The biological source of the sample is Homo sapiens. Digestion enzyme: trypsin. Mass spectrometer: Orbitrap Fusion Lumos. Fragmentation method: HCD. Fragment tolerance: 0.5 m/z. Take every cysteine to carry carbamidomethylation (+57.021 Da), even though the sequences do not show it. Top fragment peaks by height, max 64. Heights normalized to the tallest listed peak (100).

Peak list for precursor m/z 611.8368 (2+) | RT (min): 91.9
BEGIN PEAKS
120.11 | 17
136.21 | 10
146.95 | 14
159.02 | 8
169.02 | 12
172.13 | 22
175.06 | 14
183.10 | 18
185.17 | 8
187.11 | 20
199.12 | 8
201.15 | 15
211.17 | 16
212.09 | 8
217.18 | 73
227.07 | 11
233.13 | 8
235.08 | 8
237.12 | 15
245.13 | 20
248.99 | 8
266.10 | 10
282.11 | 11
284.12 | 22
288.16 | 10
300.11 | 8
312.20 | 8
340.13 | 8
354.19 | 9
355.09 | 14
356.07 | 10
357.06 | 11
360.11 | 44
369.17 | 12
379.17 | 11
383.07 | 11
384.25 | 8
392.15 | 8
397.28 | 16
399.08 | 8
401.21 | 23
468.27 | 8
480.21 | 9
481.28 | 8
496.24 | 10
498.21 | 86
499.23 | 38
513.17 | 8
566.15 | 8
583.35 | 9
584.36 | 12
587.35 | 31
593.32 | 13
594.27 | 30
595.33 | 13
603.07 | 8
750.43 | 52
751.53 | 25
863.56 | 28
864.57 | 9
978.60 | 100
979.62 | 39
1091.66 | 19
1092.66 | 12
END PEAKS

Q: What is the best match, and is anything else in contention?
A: MLDIYWLLR
Assignment confidence: 0.99

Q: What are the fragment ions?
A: 978.60 is y7, 217.18 is a2, 750.43 is y5, 360.11 is b3, 979.62 is y7 isotope, 587.35 is y4, 863.56 is y6, 751.53 is y5 isotope, 401.21 is y3, 245.13 is b2, 1091.66 is y8, 175.06 is y1, 1092.66 is y8 isotope, 227.07 is b2-18, 136.21 is imm. Y, 288.16 is y2, 864.57 is y6 isotope, 159.02 is imm. W, 603.07 is precursor-18(2+)

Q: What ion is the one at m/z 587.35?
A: The signal at m/z 587.35 corresponds to y4, namely the last 4 residues (WLLR), charge 1+.

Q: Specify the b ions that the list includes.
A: b2 and b3.

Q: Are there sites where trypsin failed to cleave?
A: Missed cleavages: none.